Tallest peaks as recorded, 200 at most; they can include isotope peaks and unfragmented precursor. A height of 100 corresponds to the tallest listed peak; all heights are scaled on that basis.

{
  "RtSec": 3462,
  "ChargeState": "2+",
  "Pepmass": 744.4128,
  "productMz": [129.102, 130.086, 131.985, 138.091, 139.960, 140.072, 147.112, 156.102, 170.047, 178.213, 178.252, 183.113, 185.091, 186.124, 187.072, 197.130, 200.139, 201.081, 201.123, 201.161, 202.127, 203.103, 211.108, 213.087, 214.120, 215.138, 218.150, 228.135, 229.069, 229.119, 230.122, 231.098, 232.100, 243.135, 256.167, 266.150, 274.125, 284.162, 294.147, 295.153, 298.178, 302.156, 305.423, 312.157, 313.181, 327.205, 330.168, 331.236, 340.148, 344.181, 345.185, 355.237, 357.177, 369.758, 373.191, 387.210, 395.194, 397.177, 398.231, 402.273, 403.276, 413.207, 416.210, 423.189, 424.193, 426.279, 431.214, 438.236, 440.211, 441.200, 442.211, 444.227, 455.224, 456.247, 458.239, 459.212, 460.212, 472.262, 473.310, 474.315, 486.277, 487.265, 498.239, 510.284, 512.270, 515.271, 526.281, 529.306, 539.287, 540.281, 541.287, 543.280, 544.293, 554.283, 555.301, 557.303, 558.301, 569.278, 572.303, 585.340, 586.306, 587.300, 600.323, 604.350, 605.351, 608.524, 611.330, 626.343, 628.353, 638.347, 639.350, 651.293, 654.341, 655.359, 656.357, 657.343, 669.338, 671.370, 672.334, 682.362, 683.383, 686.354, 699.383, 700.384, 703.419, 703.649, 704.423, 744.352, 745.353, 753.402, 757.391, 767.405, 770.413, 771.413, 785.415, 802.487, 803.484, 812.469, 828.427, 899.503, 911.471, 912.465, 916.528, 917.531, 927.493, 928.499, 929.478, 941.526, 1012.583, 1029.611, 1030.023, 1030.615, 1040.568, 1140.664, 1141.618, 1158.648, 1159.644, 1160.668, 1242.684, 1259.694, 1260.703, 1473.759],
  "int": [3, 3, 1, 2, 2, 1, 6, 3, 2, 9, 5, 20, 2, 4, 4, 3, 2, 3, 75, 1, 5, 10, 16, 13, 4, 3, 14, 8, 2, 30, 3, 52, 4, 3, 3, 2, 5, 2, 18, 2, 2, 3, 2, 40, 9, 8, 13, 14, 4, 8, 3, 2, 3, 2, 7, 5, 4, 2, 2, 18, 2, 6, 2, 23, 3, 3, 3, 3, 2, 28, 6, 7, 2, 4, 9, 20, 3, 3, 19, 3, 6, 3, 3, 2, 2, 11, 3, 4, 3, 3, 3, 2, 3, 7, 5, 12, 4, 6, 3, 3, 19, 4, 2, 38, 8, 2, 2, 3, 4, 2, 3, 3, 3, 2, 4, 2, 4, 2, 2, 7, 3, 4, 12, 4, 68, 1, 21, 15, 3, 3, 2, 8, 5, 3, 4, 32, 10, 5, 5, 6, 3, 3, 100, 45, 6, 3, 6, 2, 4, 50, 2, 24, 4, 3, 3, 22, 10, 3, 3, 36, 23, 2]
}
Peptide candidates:
1. EVTEINVVMAALAK: 0.99
PTMs: none
Calculated monoisotopic mass: 1486.8065 Da
Error: +3.0 ppm
Matched intensity: 71%
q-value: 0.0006
Protein: Uncharacterized protein (I4F81_003210, A0ACC3BSY8)
Position in protein: 88-101
Measured neutral mass: 1486.811 Da
Matched peaks:
| m/z | ion |
|---|---|
| 129.102 | y1-H2O |
| 130.086 | y1-NH3 |
| 147.112 | y1 |
| 186.124 | internal NV-CO |
| 200.139 | y2-H2O |
| 201.123 | a2 |
| 202.127 | a2 M+1 |
| 203.103 | internal TE-CO |
| 211.108 | b2-H2O |
| 213.087 | internal TE-H2O |
| 214.120 | internal NV |
| 215.138 | internal EI-CO |
| 218.150 | y2 |
| 228.135 | internal IN |
| 229.119 | b2 |
| 230.122 | b2 M+1 |
| 231.098 | internal TE |
| 232.100 | internal TE M+1 |
| 243.135 | internal EI |
| 256.167 | internal AAL |
| 274.125 | internal MAA |
| 302.156 | internal VMA |
| 312.157 | b3-H2O |
| 327.205 | internal INV |
| 330.168 | b3 |
| 331.236 | y3 |
| 344.181 | internal TEI |
| 345.185 | internal TEI M+1 |
| 357.177 | internal EIN |
| 373.191 | internal VMAA |
| 387.210 | internal MAAL |
| 402.273 | y4 |
| 403.276 | y4 M+1 |
| 431.214 | a4 |
| 441.200 | b4-H2O |
| 444.227 | internal NVVM |
| 456.247 | internal EINV |
| 459.212 | b4 |
| 460.212 | b4 M+1 |
| 473.310 | y5 |
| 474.315 | y5 M+1 |
| 554.283 | b5-H2O |
| 572.303 | b5 |
| 604.350 | y6 |
| 605.351 | y6 M+1 |
| 671.370 | y13-NH3++ |
| 703.419 | y7 |
| 704.423 | y7 M+1 |
| 767.405 | b7-H2O |
| 785.415 | b7 |
| 802.487 | y8 |
| 803.484 | y8 M+1 |
| 899.503 | y9-NH3 |
| 916.528 | y9 |
| 917.531 | y9 M+1 |
| 1012.583 | y10-NH3 |
| 1029.611 | y10 |
| 1030.615 | y10 M+1 |
| 1140.664 | y11-H2O |
| 1141.618 | y11-NH3 |
| 1158.648 | y11 |
| 1159.644 | y11 M+1 |
| 1242.684 | y12-NH3 |
| 1259.694 | y12 |
| 1260.703 | y12 M+1 |

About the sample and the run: Sample organism: Pyropia haitanensis. Recorded for this sample: material: thalli; treatment: hydrated (control). Proteolysis: trypsin. The spectra come from Orbitrap Fusion Lumos, and fragmentation was by HCD.